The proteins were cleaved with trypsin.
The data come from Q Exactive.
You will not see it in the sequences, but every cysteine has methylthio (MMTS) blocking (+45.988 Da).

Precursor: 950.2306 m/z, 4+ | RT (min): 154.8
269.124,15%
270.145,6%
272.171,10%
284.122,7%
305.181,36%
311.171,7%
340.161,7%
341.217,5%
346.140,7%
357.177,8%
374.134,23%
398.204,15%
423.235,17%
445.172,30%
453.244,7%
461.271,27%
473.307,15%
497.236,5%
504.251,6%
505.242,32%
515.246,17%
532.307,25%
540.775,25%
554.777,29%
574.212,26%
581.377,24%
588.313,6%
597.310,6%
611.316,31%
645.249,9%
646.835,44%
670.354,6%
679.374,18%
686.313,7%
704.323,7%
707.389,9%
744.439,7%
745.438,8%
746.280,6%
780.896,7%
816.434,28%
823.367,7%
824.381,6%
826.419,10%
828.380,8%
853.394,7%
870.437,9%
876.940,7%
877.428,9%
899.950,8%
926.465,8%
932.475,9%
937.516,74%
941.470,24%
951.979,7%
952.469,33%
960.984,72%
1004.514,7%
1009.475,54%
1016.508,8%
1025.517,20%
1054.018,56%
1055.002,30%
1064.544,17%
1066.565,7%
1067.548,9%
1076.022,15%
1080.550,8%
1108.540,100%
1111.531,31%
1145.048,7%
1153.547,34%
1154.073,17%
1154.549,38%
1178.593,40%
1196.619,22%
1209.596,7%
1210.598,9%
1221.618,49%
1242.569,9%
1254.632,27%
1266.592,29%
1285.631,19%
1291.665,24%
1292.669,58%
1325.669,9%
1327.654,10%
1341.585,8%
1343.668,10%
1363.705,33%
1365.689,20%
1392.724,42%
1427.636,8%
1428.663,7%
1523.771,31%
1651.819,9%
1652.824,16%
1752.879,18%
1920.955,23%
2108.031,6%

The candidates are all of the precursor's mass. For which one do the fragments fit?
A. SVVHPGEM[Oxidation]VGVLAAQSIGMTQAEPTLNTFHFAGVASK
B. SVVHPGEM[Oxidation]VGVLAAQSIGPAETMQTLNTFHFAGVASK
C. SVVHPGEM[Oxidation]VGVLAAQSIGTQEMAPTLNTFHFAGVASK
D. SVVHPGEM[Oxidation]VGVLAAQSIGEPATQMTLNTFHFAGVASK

SVVHPGEM[Oxidation]VGVLAAQSIGEPATQMTLNTFHFAGVASK, listed as D. The counts of b and y ions that match are 24 for A, 29 for B, 24 for C and 31 for D.

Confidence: firm, 99%
Fragment annotation: [(270.145, "internal-PAT"), (284.122, "internal-PGE"), (305.181, "y3+"), (341.217, "internal-GVLA"), (398.204, "internal-PATQ"), (423.235, "b4+"), (461.271, "y5+"), (505.242, "b10++"), (532.307, "y6+"), (554.777, "b11++"), (611.316, "b12++"), (646.835, "b13++"), (679.374, "y7+"), (780.896, "b16-H2O++"), (816.434, "y8+"), (826.419, "y15++"), (853.394, "b8+"), (876.940, "y16++"), (951.979, "y18-H2O++"), (952.469, "b9+"), (960.984, "y18++"), (1009.475, "b10+"), (1016.508, "y19-H2O++"), (1025.517, "y19++"), (1054.018, "y20++"), (1064.544, "y10+"), (1080.550, "a11+"), (1108.540, "b11+"), (1154.073, "y22++"), (1178.593, "y11+"), (1209.596, "y23-NH3++"), (1221.618, "b12+"), (1291.665, "y12+"), (1292.669, "b13+"), (1363.705, "b14+"), (1392.724, "y13+"), (1523.771, "y14+"), (1651.819, "y15+"), (1652.824, "y15+ iso1"), (1752.879, "y16+"), (1920.955, "y18+")]